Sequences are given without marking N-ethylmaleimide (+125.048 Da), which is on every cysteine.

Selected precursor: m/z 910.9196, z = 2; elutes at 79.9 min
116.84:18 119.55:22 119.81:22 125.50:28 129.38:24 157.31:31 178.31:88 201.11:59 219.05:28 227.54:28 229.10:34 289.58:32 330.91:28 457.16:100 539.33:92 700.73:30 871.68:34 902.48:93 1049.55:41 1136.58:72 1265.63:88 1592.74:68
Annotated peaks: b3 = 457.16, y8 = 902.48, y5 = 539.33, y11 = 1265.63, y10 = 1136.58, y13 = 1592.74, a2 = 201.11, y9 = 1049.55, b2 = 229.10
Proposed sequence: PMCVESFAEYPPLGR, 99%
Modified residues: only the fixed ones; Theoretical neutral mass: 1819.8273 Da; Share of listed intensity explained: 61%; Precursor neutral mass: 1819.825 Da

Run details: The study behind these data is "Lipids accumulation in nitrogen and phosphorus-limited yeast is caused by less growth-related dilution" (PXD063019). Species in the dataset: Yarrowia lipolytica and Rhodotorula toruloides. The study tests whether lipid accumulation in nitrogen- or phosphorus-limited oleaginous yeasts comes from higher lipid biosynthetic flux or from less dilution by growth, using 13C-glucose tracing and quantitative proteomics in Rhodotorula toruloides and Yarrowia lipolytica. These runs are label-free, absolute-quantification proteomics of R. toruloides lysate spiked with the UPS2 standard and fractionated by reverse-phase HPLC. Experimental condition: strain: IFO0880; material: cells; method: label-free data-dependent acquisition, Orbitrap Fusion Lumos. Digestion was done with trypsin. Method used for fragmentation: HCD.